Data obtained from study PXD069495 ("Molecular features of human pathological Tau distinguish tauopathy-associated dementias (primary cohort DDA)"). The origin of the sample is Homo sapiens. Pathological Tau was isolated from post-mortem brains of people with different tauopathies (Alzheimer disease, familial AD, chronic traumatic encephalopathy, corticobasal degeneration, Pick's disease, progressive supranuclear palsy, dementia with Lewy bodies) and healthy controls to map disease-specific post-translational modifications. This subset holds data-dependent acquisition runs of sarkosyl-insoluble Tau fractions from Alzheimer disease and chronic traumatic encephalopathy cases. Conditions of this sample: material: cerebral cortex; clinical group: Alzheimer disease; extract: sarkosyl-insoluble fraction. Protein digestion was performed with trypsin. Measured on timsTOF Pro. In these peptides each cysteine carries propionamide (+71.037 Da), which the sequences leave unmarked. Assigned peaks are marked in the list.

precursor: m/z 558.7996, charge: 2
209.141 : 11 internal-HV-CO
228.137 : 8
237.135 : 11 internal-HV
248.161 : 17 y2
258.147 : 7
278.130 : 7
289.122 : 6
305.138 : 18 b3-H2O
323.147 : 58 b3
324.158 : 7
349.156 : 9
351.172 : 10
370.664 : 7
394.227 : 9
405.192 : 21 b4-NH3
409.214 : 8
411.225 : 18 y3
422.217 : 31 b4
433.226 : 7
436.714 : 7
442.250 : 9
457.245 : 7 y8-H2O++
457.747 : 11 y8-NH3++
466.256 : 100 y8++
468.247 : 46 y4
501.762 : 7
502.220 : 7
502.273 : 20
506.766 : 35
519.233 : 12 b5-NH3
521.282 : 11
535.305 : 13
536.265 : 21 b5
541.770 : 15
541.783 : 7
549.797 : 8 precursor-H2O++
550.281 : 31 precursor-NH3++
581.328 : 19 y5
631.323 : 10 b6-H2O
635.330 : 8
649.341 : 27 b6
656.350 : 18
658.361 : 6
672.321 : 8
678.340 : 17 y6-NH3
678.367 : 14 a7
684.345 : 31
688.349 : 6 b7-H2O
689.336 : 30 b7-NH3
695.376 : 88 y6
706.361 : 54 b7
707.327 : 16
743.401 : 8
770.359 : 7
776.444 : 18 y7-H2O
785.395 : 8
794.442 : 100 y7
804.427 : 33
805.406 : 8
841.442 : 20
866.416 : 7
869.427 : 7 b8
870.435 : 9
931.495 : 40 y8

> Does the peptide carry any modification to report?
No, none to report.

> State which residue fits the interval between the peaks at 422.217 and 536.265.
A gap of 114.048 fits asparagine (N), residue mass 114.043.

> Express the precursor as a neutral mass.
By the relation M = (m/z − 1.00728) × 2, M is 1115.585 Da.

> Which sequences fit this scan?
- NAHVNLGYTK (very strong)

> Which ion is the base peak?
That's y7 at m/z 794.442, in other words the last 7 residues (VNLGYTK), charge 1+.